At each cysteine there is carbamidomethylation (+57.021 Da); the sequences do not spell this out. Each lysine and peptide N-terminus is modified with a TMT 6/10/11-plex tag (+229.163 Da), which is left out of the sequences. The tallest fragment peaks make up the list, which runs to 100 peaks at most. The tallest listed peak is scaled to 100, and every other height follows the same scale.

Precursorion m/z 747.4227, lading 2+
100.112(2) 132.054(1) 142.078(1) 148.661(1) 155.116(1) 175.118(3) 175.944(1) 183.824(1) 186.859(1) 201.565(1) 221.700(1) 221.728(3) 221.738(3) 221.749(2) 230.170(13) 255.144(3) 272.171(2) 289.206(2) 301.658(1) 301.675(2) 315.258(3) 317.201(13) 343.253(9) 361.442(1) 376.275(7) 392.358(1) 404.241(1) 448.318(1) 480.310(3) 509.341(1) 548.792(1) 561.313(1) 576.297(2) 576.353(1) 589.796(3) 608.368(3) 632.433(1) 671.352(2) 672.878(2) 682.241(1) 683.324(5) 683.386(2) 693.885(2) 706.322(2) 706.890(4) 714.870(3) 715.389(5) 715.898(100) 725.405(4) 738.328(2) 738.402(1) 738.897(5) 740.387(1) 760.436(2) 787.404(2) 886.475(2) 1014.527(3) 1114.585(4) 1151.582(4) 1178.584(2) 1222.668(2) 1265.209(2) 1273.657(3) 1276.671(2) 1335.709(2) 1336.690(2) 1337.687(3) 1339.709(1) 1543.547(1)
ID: LHQVGQTGATPR
Probability: 0.99
Precursor mass error: -0.3 ppm; Cleavages seen: 7 of 11; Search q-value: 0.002; Precursor neutral mass: 1492.831 Da; Termini: one end was not made by the enzyme
Explained peaks: 230.170 whole tag, 343.253 b(1), 1151.582 y(11), 480.310 b(2), 255.144 y(2)-NH3, 315.258 a(1), 1014.527 y(10), 608.368 b(3), 175.118 y(1), 886.475 y(9), 787.404 y(8), 272.171 y(2), 576.297 y(11)²⁺, 1222.668 b(10), 561.313 b(9)²⁺

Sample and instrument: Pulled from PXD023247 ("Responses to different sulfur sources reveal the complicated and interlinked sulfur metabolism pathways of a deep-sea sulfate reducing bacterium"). The biological source of the sample is Oceanidesulfovibrio marinus. Experimental condition: run type: fraction series; strain: CS1; material: cells. Protease for the digest: trypsin. Fragmentation was carried out by HCD, with Q Exactive Plus as the instrument.